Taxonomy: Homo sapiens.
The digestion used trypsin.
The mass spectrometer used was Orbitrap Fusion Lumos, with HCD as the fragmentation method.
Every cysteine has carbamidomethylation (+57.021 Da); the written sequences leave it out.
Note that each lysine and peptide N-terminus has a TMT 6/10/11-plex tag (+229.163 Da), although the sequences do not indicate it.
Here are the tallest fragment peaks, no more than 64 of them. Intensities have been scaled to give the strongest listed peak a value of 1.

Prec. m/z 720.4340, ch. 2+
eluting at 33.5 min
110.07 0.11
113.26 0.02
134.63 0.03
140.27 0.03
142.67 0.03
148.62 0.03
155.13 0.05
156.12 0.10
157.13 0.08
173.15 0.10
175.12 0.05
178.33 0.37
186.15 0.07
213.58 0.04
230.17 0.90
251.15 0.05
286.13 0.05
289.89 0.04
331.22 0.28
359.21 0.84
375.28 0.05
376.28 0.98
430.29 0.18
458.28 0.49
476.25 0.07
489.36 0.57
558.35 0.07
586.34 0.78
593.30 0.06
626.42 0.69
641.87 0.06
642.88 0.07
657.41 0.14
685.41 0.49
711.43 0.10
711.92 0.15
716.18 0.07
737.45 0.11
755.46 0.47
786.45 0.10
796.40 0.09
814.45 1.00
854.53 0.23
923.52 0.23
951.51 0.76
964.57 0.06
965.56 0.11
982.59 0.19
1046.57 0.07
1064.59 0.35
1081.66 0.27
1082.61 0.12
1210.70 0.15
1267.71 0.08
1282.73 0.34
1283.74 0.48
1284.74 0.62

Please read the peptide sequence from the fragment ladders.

Precursor: m/z 720.4340; charge: 2+; neutral mass: 1438.853 Da.

The y-ion series, read from the C-terminus, with a start of 19.018 (water plus a proton):
y1 376.28: +357.26 = K(+229.16)
y2 489.36: +113.08 = L/I
y3 626.42: +137.06 = H
y4 755.46: +129.04 = E
y5 854.53: +99.07 = V
y6 982.59: +128.06 = Q
y7 1081.66: +99.07 = V
Going from the last y ion to the whole peptide (MH+): 358.20 = E with the terminal +229.16

b ions in order from the N-terminus, measured from a proton (1.007):
b1 359.21: +358.20 = E with the terminal +229.16
b2 458.28: +99.07 = V
b3 586.34: +128.06 = Q
b4 685.41: +99.07 = V
b5 814.45: +129.04 = E
b6 951.51: +137.06 = H
b7 1064.59: +113.08 = L/I
Subtract the last b ion from the whole peptide (MH+, less water): 357.26 = K(+229.16)

The peptide matched here is EVQVEHIK; its mass is calculated as 1438.855 Da. The steps do not tell L from I, so the letters chosen there are not shown by the ladders.

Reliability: 0.99
Identified fragments:
110.07: imm(H)
230.17: whole tag
251.15: internal HI
331.22: a1
359.21: b1
376.28: y1
430.29: a2
458.28: b2
476.25: b6++
489.36: y2
558.35: a3
586.34: b3
626.42: y3
657.41: a4
685.41: b4
711.43: parent-H2O++
711.92: parent-NH3++
737.45: y4-H2O
755.46: y4
786.45: a5
814.45: b5
854.53: y5
923.52: a6
951.51: b6
964.57: y6-H2O
965.56: y6-NH3
982.59: y6
1064.59: b7
1081.66: y7